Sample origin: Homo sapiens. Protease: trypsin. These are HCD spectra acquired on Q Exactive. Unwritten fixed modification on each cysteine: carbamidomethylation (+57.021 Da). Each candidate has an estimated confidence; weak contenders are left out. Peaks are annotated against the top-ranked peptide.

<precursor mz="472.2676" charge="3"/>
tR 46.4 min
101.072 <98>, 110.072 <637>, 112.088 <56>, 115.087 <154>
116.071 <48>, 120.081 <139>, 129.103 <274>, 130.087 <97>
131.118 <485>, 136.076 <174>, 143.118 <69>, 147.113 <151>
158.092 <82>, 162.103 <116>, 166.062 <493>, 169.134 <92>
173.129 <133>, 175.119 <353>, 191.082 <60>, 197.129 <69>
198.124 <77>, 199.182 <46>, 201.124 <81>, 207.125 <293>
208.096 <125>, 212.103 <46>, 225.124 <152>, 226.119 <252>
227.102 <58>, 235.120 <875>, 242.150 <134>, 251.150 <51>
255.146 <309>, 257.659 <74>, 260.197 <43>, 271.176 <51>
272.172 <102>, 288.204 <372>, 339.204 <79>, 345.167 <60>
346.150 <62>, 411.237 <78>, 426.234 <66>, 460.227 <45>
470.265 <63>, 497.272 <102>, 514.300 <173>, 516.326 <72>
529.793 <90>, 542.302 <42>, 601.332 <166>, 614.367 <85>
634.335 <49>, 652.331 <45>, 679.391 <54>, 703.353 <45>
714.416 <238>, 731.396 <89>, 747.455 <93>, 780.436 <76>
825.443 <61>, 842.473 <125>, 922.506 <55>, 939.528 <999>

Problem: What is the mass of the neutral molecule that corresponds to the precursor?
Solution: 1413.781 Da [(m/z − 1.00728) × 3].

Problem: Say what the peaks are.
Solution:
175.119  y1
288.204  y2
514.300  y4
601.332  y5
714.416  y6
842.473  y7
939.528  y8
470.265  y8^2
242.150  b2
339.204  b3
158.092  y1-17
271.176  y2-17
497.272  y4-17
825.443  y7-17
922.506  y8-17
529.793  y9-18^2
225.124  b2-17
426.234  int. PQLS
652.331  int. PQLSPE
101.072  Q immonium
110.072  H immonium
112.088  R-17 immonium

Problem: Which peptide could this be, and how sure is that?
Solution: LQPHPQLSPEIR
Assignment confidence: almost certain, 99%
Also possible: n/a

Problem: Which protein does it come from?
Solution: Bystin (BYSL, Q13895), residues 407 to 418.

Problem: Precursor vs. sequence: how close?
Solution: Compared with the calculated m/z (472.2649), the error amounts to +5.7 ppm.

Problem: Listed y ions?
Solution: y1, y2, y4, y5, y6, y7 and y8.

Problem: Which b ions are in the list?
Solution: b2 and b3.